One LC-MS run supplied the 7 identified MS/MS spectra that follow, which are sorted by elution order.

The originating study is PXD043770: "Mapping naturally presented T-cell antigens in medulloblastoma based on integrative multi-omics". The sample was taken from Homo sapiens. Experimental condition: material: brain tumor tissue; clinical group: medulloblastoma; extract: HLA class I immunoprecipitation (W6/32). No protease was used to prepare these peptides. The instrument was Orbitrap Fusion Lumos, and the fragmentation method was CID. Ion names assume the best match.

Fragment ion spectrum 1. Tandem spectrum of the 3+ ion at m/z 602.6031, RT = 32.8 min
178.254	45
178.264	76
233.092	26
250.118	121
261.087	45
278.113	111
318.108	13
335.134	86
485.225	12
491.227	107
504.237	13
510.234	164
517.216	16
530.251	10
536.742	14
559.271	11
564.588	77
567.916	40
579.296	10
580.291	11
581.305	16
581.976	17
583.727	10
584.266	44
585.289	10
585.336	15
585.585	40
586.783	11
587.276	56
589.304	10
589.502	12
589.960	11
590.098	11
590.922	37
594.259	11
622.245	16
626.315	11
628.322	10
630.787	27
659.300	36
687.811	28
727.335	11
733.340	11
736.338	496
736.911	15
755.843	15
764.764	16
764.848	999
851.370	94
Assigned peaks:
m/z 530.251: y10^2+
m/z 587.276: y12^2+
m/z 630.787: y13^2+
m/z 659.300: y14^2+
m/z 687.811: y15^2+
m/z 736.338: y16^2+
m/z 491.227: y16^3+
m/z 764.848: y17^2+
m/z 510.234: y17^3+
m/z 564.588: y18^3+
m/z 278.113: b2
m/z 335.134: b3
m/z 727.335: y16-H2O^2+
m/z 755.843: y17-H2O^2+
m/z 261.087: b2-NH3
m/z 318.108: b3-NH3
m/z 250.118: a2
Interpretation: NYGPGGSGGSGGYGGRSRY, 90%
Calculated mass: 1804.7877 Da
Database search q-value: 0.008
Observed mass: 1804.787 Da

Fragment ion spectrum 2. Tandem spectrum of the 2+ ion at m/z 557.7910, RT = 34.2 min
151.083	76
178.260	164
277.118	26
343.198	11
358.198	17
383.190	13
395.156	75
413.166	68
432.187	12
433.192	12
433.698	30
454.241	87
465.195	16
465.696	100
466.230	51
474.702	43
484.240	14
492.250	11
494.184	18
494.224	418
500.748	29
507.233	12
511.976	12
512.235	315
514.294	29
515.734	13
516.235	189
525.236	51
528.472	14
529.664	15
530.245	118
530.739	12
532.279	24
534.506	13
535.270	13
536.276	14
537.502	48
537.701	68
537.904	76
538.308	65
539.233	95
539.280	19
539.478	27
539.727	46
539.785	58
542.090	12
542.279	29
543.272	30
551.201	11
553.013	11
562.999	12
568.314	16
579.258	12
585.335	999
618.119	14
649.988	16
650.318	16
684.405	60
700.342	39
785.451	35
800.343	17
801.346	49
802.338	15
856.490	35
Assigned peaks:
m/z 585.335: y5
m/z 684.405: y6
m/z 785.451: y7
m/z 856.490: y8
m/z 530.245: b5
m/z 568.314: y5-NH3
m/z 413.166: b4-H2O
m/z 512.235: b5-H2O
m/z 454.241: int PNNK
Interpretation: EEATVPNNKI, 99%
Calculated mass: 1113.5666 Da
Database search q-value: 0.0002
Observed mass: 1113.567 Da

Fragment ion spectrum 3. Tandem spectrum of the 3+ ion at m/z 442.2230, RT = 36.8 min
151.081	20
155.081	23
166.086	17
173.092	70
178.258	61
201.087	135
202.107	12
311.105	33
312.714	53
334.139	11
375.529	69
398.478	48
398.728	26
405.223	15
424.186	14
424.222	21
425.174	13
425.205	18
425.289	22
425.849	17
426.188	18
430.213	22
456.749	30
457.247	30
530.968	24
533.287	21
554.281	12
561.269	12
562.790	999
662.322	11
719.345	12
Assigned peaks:
m/z 166.086: y1
m/z 457.247: y3
m/z 456.749: y7^2+
m/z 562.790: y9^2+
m/z 375.529: y9^3+
m/z 201.087: b2
m/z 554.281: y9-NH3^2+
m/z 173.092: a2
Interpretation: AEPDNKNVYKF, 90%
Calculated mass: 1323.6459 Da
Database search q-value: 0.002
Observed mass: 1323.647 Da

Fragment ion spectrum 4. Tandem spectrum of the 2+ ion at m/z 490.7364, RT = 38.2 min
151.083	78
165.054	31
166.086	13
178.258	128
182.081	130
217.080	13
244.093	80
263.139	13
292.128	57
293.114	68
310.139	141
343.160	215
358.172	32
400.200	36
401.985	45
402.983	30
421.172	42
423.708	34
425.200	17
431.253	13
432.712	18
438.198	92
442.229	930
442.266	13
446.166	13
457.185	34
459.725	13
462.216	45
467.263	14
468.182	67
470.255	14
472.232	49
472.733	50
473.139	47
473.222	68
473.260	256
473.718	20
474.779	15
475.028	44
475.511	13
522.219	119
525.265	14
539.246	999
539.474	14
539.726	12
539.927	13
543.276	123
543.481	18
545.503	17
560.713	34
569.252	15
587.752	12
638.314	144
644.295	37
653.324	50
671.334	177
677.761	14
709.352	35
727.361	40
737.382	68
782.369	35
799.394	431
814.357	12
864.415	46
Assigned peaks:
m/z 182.081: y1
m/z 310.139: y2
m/z 438.198: y3
m/z 539.246: y4
m/z 638.314: y5
m/z 737.382: y6
m/z 244.093: b2
m/z 343.160: b3
m/z 442.229: b4
m/z 543.276: b5
m/z 671.334: b6
m/z 799.394: b7
m/z 292.128: y2-H2O
m/z 293.114: y2-NH3
m/z 421.172: y3-NH3
m/z 522.219: y4-NH3
m/z 425.200: b4-NH3
m/z 525.265: b5-H2O
m/z 653.324: b6-H2O
m/z 782.369: b7-NH3
m/z 358.172: int TQQ
Interpretation: NEVVTQQY, 99%
Calculated mass: 979.4611 Da
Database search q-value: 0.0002
Observed mass: 979.458 Da

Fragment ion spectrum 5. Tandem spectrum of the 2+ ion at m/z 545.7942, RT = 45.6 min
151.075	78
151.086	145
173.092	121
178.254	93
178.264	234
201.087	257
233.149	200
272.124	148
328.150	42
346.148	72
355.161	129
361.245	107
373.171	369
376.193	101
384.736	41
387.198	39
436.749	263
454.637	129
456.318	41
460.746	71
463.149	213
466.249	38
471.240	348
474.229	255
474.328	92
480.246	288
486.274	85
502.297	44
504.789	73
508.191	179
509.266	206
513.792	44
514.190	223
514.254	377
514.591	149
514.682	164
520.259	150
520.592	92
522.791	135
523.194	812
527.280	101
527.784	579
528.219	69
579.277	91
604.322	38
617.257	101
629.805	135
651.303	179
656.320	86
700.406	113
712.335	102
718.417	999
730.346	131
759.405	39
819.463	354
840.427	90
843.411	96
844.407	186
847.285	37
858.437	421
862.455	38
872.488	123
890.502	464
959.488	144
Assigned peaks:
m/z 233.149: y2
m/z 361.245: y3
m/z 474.328: y4
m/z 718.417: y6
m/z 819.463: y7
m/z 890.502: y8
m/z 201.087: b2
m/z 272.124: b3
m/z 373.171: b4
m/z 617.257: b6
m/z 730.346: b7
m/z 858.437: b8
m/z 959.488: b9
m/z 480.246: b9^2+
m/z 456.318: y4-H2O
m/z 700.406: y6-H2O
m/z 872.488: y8-H2O
m/z 436.749: y8-H2O^2+
m/z 355.161: b4-H2O
m/z 712.335: b7-H2O
m/z 840.427: b8-H2O
m/z 471.240: b9-H2O^2+
m/z 173.092: a2
m/z 513.792: precursor-CH4SO^2+
m/z 486.274: int PM[Oxidation]LK
Interpretation: AEATPM[Oxidation]LKTL, 99%
Calculated mass: 1089.5740 Da
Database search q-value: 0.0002
Observed mass: 1089.574 Da

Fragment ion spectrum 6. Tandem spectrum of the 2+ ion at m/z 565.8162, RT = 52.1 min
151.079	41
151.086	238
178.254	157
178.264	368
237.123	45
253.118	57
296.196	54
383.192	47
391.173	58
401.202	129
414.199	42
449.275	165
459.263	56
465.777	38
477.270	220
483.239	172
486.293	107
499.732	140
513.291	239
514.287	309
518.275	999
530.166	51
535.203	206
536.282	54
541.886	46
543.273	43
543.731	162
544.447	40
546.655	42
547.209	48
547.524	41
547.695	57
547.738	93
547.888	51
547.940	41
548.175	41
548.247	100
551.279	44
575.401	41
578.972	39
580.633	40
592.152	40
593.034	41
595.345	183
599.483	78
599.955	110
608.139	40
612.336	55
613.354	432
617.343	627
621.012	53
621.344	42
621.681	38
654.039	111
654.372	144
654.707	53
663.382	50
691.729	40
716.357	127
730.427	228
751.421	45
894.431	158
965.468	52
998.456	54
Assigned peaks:
m/z 518.275: y4
m/z 617.343: y5
m/z 730.427: y6
m/z 465.777: y8^2+
m/z 401.202: b4
m/z 514.287: b5
m/z 613.354: b6
m/z 383.192: b4-H2O
m/z 595.345: b6-H2O
m/z 486.293: a5
m/z 296.196: int VPV
Interpretation: AESLIVPVRM[Oxidation], 90%
Calculated mass: 1129.6165 Da
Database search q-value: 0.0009
Observed mass: 1129.618 Da

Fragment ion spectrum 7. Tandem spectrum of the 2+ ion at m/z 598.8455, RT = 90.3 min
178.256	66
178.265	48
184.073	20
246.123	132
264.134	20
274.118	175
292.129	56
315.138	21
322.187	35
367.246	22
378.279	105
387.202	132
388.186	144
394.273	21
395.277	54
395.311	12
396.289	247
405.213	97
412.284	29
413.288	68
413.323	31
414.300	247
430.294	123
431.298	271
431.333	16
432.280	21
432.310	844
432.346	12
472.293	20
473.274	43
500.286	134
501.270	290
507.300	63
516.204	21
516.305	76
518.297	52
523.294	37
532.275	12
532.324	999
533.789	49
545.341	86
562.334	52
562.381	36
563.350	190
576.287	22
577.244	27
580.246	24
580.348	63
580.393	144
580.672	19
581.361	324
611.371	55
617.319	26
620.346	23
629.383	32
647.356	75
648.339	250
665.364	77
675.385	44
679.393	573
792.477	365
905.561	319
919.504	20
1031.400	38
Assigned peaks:
m/z 322.187: y2
m/z 532.324: y4
m/z 679.393: y5
m/z 792.477: y6
m/z 905.561: y7
m/z 292.129: b2
m/z 405.213: b3
m/z 518.297: b4
m/z 665.364: b5
m/z 516.305: b8^2+
m/z 274.118: b2-H2O
m/z 387.202: b3-H2O
m/z 388.186: b3-NH3
m/z 500.286: b4-H2O
m/z 501.270: b4-NH3
m/z 647.356: b5-H2O
m/z 648.339: b5-NH3
m/z 507.300: b8-H2O^2+
m/z 264.134: a2
m/z 367.246: int PLR
Interpretation: QYILFPLRF, 99%
Calculated mass: 1195.6754 Da
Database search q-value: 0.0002
Observed mass: 1195.676 Da